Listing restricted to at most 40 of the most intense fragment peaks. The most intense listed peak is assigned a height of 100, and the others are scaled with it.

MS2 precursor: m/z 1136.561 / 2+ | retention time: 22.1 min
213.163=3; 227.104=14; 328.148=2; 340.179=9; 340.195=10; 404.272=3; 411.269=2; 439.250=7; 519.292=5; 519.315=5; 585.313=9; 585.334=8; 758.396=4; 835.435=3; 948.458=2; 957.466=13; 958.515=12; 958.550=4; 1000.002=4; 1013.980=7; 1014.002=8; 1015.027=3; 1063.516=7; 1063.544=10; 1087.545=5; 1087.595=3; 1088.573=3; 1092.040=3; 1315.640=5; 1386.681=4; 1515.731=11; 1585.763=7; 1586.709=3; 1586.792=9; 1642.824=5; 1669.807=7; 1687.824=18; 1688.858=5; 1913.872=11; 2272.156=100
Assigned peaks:
mz,ion
585.334,y6
519.315,b2
958.515,b6
1315.640,b9
1386.681,b10
1515.731,b11
1586.792,b12
1687.824,b13
957.466,b15²⁺
1014.002,b16²⁺
1063.544,b17²⁺
1092.040,b18²⁺
1669.807,b13-H2O
948.458,b15-H2O²⁺
328.148,internal TPE
Sequence: (+304.21)-VDRPADEPMAEATPEIVGA [confident, 99%]
PTMs: an iTRAQ 8-plex tag on the N-terminus; Chemical formula: C90[13C]7H158N25[15N]O34S; Theoretical neutral mass: 2271.1360 Da; Precursor neutral mass: 2271.107 Da

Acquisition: This one is from Arachis hypogaea. Sample conditions: run type: fraction series; material: shell; extract: high-pH reversed-phase peptide fraction; itraq channels: mixed treatment conditions. Peptides were generated by digestion with trypsin. Instrument = TripleTOF 5600.